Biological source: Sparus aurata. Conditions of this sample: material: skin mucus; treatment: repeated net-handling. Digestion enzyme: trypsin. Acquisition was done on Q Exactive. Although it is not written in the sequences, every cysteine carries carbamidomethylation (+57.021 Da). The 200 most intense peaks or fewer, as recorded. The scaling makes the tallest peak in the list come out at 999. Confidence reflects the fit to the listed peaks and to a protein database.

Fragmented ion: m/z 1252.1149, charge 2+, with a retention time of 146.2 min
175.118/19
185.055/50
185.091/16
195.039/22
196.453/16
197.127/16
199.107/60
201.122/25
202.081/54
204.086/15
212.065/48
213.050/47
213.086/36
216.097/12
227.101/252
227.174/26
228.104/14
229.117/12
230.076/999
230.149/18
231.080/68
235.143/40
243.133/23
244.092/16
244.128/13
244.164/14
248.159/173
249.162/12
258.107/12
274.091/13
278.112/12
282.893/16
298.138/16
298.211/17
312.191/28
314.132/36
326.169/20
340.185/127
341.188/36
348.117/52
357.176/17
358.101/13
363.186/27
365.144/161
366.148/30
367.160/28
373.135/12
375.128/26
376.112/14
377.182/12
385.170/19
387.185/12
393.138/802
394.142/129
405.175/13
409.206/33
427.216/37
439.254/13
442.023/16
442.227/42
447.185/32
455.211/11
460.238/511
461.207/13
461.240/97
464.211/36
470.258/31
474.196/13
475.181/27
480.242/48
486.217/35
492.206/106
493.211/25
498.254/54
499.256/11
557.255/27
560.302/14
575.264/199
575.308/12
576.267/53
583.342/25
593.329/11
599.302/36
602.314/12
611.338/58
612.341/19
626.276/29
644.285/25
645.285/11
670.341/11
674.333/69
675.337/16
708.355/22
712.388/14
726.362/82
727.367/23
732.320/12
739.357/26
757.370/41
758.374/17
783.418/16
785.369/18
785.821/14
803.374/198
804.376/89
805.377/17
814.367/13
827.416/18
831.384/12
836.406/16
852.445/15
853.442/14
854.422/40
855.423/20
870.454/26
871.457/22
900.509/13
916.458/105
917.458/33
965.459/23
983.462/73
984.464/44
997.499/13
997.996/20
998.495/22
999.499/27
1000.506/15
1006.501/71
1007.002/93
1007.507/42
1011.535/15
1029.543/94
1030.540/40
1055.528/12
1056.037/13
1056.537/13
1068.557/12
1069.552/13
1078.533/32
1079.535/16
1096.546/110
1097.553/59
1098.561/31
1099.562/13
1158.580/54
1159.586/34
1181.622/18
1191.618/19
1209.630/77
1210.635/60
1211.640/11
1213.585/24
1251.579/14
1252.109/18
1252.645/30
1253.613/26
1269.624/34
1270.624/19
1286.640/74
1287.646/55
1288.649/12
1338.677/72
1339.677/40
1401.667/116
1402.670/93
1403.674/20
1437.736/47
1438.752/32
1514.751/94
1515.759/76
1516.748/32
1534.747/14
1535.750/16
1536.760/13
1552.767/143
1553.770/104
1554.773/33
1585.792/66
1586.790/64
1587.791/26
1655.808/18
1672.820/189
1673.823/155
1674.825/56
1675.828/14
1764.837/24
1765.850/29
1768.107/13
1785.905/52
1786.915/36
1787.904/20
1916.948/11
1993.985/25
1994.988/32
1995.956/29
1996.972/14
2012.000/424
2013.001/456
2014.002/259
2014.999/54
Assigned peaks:
* 248.159 = y2
* 363.186 = y3
* 460.238 = y4
* 575.264 = y5
* 674.333 = y6
* 803.374 = y7
* 916.458 = y8
* 1029.543 = y9
* 1158.580 = y10
* 1286.640 = y11
* 1401.667 = y12
* 1514.751 = y13
* 1585.792 = y14
* 1672.820 = y15
* 1785.905 = y16
* 2012.000 = y18
* 1006.501 = y18++
* 230.076 = b2
* 393.138 = b3
* 492.206 = b4
* 831.384 = b7
* 230.149 = y2-H2O
* 442.227 = y4-H2O
* 557.255 = y5-H2O
* 785.369 = y7-H2O
* 1011.535 = y9-H2O
* 1269.624 = y11-NH3
* 1993.985 = y18-H2O
* 997.499 = y18-H2O++
* 997.996 = y18-NH3++
* 212.065 = b2-H2O
* 213.050 = b2-NH3
* 375.128 = b3-H2O
* 376.112 = b3-NH3
* 474.196 = b4-H2O
* 475.181 = b4-NH3
* 202.081 = a2
* 365.144 = a3
* 464.211 = a4
* 1252.109 = precursor++
* 185.091 = internal-DP-CO
* 197.127 = internal-VP
* 199.107 = internal-PE-CO
* 201.122 = internal-IS
* 213.086 = internal-DP
* 216.097 = internal-DQ-CO
* 227.101 = internal-PE
* 227.174 = internal-LI
* 229.117 = internal-LD
* 243.133 = internal-EI
* 244.092 = internal-DQ
* 258.107 = internal-QE
* 278.112 = internal-NY
* 314.132 = internal-PDT
* 326.169 = internal-VPE
* 340.185 = internal-PEI
* 357.176 = internal-LDQ
* 373.135 = internal-DQE
* 377.182 = internal-NYV
* 387.185 = internal-SALD
* 427.216 = internal-PEIS
* 439.254 = internal-VPEI
* 486.217 = internal-LDQE
* 498.254 = internal-PEISA
* 611.338 = internal-PEISAL
* 228.104 = internal-PE iso1
* 231.080 = b2 iso1
* 249.162 = y2 iso1
* 341.188 = internal-PEI iso1
* 366.148 = a3 iso1
* 394.142 = b3 iso1
* 461.240 = y4 iso1
* 493.211 = b4 iso1
* 499.256 = internal-PEISA iso1
* 576.267 = y5 iso1
* 612.341 = internal-PEISAL iso1
* 675.337 = y6 iso1
* 804.376 = y7 iso1
* 805.377 = y7 iso2
* 917.458 = y8 iso1
* 998.495 = y18-NH3++ iso1
* 1007.002 = y18++ iso1
* 1007.507 = y18++ iso2
* 1030.540 = y9 iso1
* 1159.586 = y10 iso1
* 1270.624 = y11-NH3 iso1
* 1287.646 = y11 iso1
* 1288.649 = y11 iso2
* 1402.670 = y12 iso1
* 1403.674 = y12 iso2
* 1515.759 = y13 iso1
* 1586.790 = y14 iso1
* 1587.791 = y14 iso2
* 1673.823 = y15 iso1
* 1674.825 = y15 iso2
* 1675.828 = y15 iso3
* 1786.915 = y16 iso1
* 1787.904 = y16 iso2
* 1994.988 = y18-H2O iso1
* 2013.001 = y18 iso1
* 2014.002 = y18 iso2
* 2014.999 = y18 iso3
First choice: DNYVPEISALDQELIEVDPDTK (prob. 90%)
Modified residues: none | Calculated monoisotopic mass: 2502.2013 Da | Share of listed intensity explained: 76% | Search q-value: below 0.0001 | Protein match: Small ribosomal subunit protein eS17 (LOC115579804, A0A671U8A4) | Species: Sparus aurata | Measured neutral mass: 2502.215 Da